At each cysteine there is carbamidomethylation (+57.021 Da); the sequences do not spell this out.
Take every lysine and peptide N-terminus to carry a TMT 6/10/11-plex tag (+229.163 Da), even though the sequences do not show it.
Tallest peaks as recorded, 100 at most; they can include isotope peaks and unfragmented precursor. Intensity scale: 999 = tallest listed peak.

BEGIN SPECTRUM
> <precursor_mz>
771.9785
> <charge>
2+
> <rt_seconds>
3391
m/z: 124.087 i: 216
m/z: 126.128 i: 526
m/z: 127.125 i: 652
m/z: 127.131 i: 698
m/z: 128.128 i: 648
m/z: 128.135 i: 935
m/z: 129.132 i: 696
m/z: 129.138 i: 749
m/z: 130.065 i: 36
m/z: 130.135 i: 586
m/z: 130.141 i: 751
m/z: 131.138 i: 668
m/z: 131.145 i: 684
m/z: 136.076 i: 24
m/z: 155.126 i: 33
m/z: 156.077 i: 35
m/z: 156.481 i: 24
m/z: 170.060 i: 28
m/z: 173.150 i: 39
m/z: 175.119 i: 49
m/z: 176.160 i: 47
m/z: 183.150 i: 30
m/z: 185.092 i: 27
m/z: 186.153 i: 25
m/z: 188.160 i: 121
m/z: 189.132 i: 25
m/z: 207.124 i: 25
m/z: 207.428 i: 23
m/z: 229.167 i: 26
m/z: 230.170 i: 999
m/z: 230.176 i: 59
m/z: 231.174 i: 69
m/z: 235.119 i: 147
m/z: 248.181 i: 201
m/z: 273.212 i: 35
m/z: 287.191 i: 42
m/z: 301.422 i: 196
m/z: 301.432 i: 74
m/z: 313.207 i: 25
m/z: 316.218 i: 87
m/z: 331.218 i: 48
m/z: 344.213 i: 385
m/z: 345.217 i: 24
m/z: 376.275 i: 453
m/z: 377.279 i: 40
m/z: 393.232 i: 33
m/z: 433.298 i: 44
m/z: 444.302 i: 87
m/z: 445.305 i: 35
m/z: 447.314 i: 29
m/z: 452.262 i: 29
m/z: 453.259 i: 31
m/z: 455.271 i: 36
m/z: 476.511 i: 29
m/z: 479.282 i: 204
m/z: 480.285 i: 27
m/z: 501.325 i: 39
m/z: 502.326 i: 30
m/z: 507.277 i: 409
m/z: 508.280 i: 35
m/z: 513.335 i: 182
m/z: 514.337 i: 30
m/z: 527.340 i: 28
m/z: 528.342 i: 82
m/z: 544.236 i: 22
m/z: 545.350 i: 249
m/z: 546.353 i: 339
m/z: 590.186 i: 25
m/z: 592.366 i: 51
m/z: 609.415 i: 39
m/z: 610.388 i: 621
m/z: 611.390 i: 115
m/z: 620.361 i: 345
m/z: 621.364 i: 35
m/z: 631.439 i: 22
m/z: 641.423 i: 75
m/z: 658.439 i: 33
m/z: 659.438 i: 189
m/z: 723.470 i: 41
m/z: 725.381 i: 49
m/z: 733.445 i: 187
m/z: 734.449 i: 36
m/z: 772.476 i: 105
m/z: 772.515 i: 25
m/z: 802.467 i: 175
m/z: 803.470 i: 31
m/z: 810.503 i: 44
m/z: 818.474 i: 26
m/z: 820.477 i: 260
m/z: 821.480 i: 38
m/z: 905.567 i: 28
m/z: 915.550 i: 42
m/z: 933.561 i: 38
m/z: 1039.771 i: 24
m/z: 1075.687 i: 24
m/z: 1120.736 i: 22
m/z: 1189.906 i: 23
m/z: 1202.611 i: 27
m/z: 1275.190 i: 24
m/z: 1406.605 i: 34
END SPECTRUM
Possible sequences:
  NYLLSLPHK, 99%
Formula: C67[13C]8H121N15[15N]2O17
Calculated monoisotopic mass: 1541.9335 Da
Cleavages seen: 8 of 8
Protein: Mitogen-activated protein kinase 1 (Mapk1, P63085)
Precursor neutral mass: 1541.942 Da
Order not fixed by the main ion series: none
Fragment assignments: 126.128 reporter ion | 127.125 reporter ion | 127.131 reporter ion | 128.128 reporter ion | 128.135 reporter ion | 129.132 reporter ion | 129.138 reporter ion | 130.135 reporter ion | 130.141 reporter ion | 131.138 reporter ion | 131.145 reporter ion | 136.076 Y immonium | 207.124 PH-CO internal | 230.170 intact tag | 231.174 intact tag isotope | 235.119 PH internal | 316.218 a1 | 344.213 b1 | 345.217 b1 isotope | 376.275 y1 | 377.279 y1 isotope | 479.282 a2 | 480.285 a2 isotope | 507.277 b2 | 508.280 b2 isotope | 513.335 y2 | 514.337 y2 isotope | 592.366 a3 | 610.388 y3 | 611.390 y3 isotope | 620.361 b3 | 621.364 b3 isotope | 723.470 y4 | 733.445 b4 | 734.449 b4 isotope | 802.467 b5-H2O | 803.470 b5-H2O isotope | 810.503 y5 | 820.477 b5 | 821.480 b5 isotope | 905.567 a6 | 915.550 b6-H2O | 933.561 b6

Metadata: The biological material was derived from Mus musculus. Sample conditions: run type: fraction series; material: hippocampus; time: 12 months of age; extract: RIPA-insoluble fraction (8 M urea, 2% SDS); tmt mix: wild type and N40K transgenic; fraction: 36. The digestion used trypsin. Instrument: Q Exactive HF (fragmentation by HCD).